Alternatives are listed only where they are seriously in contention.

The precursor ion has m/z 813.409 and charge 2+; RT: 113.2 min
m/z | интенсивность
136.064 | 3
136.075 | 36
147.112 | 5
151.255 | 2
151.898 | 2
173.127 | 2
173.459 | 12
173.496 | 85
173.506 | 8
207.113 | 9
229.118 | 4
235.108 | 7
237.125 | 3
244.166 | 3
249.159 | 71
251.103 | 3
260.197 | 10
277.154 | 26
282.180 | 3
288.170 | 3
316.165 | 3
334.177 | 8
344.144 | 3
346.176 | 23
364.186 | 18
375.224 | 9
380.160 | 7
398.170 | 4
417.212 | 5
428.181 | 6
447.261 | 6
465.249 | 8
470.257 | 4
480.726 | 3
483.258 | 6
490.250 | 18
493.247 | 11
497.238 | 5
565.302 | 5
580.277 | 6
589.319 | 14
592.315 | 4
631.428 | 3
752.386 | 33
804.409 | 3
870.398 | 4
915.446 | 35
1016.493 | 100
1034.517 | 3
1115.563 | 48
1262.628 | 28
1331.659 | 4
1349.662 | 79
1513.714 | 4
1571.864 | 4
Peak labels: y1 +K = 147.112, y2 +L = 260.197, y3 +D = 375.224, y4 +D = 490.250, y5 +V = 589.319, y6 +Y = 752.386, y7 +Y = 915.446, y8 +T = 1016.493, y9 +V = 1115.563, y10 +F = 1262.628, y11 +S = 1349.662, b2 +LY = 277.154, b3 +S = 364.186, y11-H2O = 1331.659, b3-H2O = 346.176, b4-H2O = 493.247, b5-H2O = 592.315, a2 = 249.159, parent-H2O^2 = 804.409, internal SF-CO = 207.113, internal DL = 229.118, internal SF = 235.108, internal YS = 251.103, internal SFV-H2O = 316.165, internal SFV = 334.177, internal DDL = 344.144, internal YSF-H2O = 380.160, internal YSF = 398.170, internal TYY = 428.181, internal YSFV = 497.238, imm(Y) = 136.075
Match: LYSFVTYYVDDLK
Confidence: 99%
Other possibilities: nothing close
Chemical formula: C79H112N14O23
Calculated monoisotopic mass: 1624.8025 Da
Share of listed intensity explained: 77%
Observed mass: 1624.803 Da

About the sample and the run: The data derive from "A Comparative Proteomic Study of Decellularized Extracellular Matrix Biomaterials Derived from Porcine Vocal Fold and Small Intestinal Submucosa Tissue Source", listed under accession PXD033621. The sample was obtained from Sus scrofa. The sample: material: vocal fold; treatment: native (not decellularized). Digestion was done with trypsin. Measured on Orbitrap Fusion.